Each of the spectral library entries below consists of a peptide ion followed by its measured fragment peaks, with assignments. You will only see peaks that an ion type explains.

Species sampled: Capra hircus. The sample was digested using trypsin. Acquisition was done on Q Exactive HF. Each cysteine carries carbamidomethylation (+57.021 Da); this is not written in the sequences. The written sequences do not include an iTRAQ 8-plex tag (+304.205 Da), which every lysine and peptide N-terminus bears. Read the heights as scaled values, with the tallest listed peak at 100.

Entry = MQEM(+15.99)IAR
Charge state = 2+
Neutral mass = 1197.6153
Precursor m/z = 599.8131
MZ=104.053|INT=7 = M immonium
MZ=112.087|INT=7 = R-NH3 immonium
MZ=158.093|INT=15 = y1-NH3+
MZ=175.119|INT=62 = y1+
MZ=229.129|INT=18 = y2-NH3+
MZ=246.156|INT=12 = y2+
MZ=359.240|INT=11 = y3+
MZ=408.256|INT=7 = a1+
MZ=436.250|INT=46 = b1+
MZ=442.278|INT=25 = y4-CH4SO+
MZ=536.315|INT=8 = a2+
MZ=564.308|INT=25 = b2+
MZ=567.814|INT=100 = precursor-CH4SO++
MZ=571.317|INT=18 = y5-CH4SO+
MZ=665.354|INT=10 = a3+
MZ=693.348|INT=33 = b3+
MZ=699.374|INT=32 = y6-CH4SO+
MZ=776.388|INT=29 = b4-CH4SO+
MZ=840.392|INT=8 = b4+
ID confidence: confident

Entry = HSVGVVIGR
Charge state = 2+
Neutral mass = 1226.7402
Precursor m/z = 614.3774
MZ=110.071|INT=49 = H immonium
MZ=112.087|INT=12 = R-NH3 immonium
MZ=158.093|INT=11 = y1-NH3+
MZ=175.119|INT=60 = y1+
MZ=215.114|INT=18 = y2-NH3+
MZ=232.140|INT=15 = y2+
MZ=256.167|INT=12 = internal VGV
MZ=328.197|INT=13 = y3-NH3+
MZ=343.198|INT=51 = b4++
MZ=392.733|INT=31 = b5++
MZ=414.270|INT=24 = a1+
MZ=442.271|INT=46 = b1+
MZ=529.303|INT=11 = b2+
MZ=600.387|INT=35 = y6+
MZ=685.391|INT=11 = b4+
MZ=699.451|INT=37 = y7+
MZ=784.458|INT=26 = b5+
MZ=786.481|INT=100 = y8+
MZ=883.535|INT=23 = b6+
ID confidence: confident

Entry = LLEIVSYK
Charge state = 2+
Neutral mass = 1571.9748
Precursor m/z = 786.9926
MZ=136.076|INT=13 = Y immonium
MZ=305.208|INT=25 = whole tag
MZ=390.299|INT=14 = a1+
MZ=418.293|INT=100 = b1+
MZ=451.314|INT=34 = y1+
MZ=503.383|INT=7 = a2+
MZ=531.377|INT=31 = b2+
MZ=614.379|INT=12 = y2+
MZ=632.428|INT=10 = a3+
MZ=660.420|INT=83 = b3+
MZ=701.412|INT=23 = y3+
MZ=773.501|INT=34 = b4+
MZ=800.485|INT=15 = y4+
MZ=872.571|INT=17 = b5+
MZ=941.589|INT=10 = b6-H2O+
MZ=959.595|INT=6 = b6+
MZ=1155.677|INT=12 = y7+
ID confidence: confident

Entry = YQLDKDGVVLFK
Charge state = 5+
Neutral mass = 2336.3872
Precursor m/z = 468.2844
MZ=101.072|INT=40 = Q immonium
MZ=136.076|INT=100 = Y immonium
MZ=299.696|INT=9 = y2++
MZ=305.209|INT=54 = whole tag
MZ=440.278|INT=32 = a1+
MZ=451.314|INT=74 = y1+
MZ=596.329|INT=47 = b2+
MZ=598.381|INT=58 = y2+
MZ=605.350|INT=13 = internal KDG
MZ=663.356|INT=10 = internal DKD
MZ=686.390|INT=19 = b6++
MZ=711.479|INT=14 = y3+
MZ=714.897|INT=44 = b7++
MZ=720.379|INT=11 = internal DKDG
MZ=824.440|INT=17 = b4+
ID confidence: confident

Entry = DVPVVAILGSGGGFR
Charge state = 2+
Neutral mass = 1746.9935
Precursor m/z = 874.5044
MZ=169.135|INT=5 = internal VP-CO
MZ=175.119|INT=10 = y1+
MZ=185.127|INT=3 = internal AI
MZ=197.128|INT=5 = internal VP
MZ=296.198|INT=7 = internal VPV
MZ=367.233|INT=10 = internal PVVA
MZ=420.235|INT=100 = b1+
MZ=480.320|INT=7 = internal PVVAI
MZ=491.311|INT=8 = a2+
MZ=519.305|INT=16 = b2+
MZ=620.277|INT=4 = y7-NH3+
MZ=637.307|INT=6 = y7+
MZ=715.429|INT=5 = b4+
MZ=733.366|INT=4 = y8-NH3+
MZ=863.473|INT=6 = y9+
MZ=885.534|INT=4 = b6+
MZ=934.514|INT=9 = y10+
MZ=1033.587|INT=8 = y11+
MZ=1132.653|INT=6 = y12+
MZ=1229.700|INT=56 = y13+
MZ=1328.780|INT=22 = y14+
ID confidence: confident